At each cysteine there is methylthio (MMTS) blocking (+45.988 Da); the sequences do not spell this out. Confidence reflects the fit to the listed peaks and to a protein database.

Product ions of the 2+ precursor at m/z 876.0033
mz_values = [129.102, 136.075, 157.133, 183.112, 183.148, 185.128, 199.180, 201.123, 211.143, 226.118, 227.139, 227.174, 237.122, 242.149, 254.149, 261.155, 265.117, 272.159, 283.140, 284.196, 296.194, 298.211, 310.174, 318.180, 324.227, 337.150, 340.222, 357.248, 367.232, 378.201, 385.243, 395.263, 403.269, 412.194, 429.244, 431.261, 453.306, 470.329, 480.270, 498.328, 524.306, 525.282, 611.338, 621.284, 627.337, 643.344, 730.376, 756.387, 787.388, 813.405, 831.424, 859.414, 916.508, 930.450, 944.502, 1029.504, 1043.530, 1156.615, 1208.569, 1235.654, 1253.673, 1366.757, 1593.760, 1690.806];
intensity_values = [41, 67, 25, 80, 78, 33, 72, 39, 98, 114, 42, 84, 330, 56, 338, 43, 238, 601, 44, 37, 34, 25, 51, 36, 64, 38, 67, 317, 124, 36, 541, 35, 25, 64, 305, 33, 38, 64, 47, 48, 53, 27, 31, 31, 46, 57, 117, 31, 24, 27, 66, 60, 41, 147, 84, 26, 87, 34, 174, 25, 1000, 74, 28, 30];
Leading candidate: ISALIPLIAESYGIYK
Confidence: 99%
Calculated monoisotopic mass: 1749.9917 Da
Cleavages seen: 11 of 15
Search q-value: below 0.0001
From protein: Protein SLA2 (SLA2, P33338)
Position in protein: 184-199
Taxon: Saccharomyces cerevisiae
Interpreted peaks: y11 at 1253.673, b3 at 272.159, b4 at 385.243, b3-H2O at 254.149, a4 at 357.248, y8 at 930.450, b4-H2O at 367.232, y6 at 730.376, internal-IP at 211.143, y9 at 1043.530, internal-LI at 227.174, b2-H2O at 183.112, internal-IP-CO at 183.148, y12 at 1366.757, internal-LI-CO at 199.180, imm(Y) at 136.075, internal-LIP at 324.227, a5 at 470.329, y7 at 859.414, y5 at 643.344, internal-PLIAE at 524.306, y2 at 310.174, b5 at 498.328, y11++ at 627.337, y1-H2O at 129.102, b2 at 201.123, internal-ALIP at 395.263, y10 at 1156.615, internal-AL at 185.128, internal-PLIAES at 611.338, internal-AL-CO at 157.133, y11-H2O at 1235.654, internal-ALI at 298.211

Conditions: This sample is of Saccharomyces cerevisiae origin. Recorded for this sample: material: whole cell lysate, affinity pulldown eluate; medium: YPD; time: mid-exponential phase. The protease here was trypsin. Acquisition instrument: Q Exactive.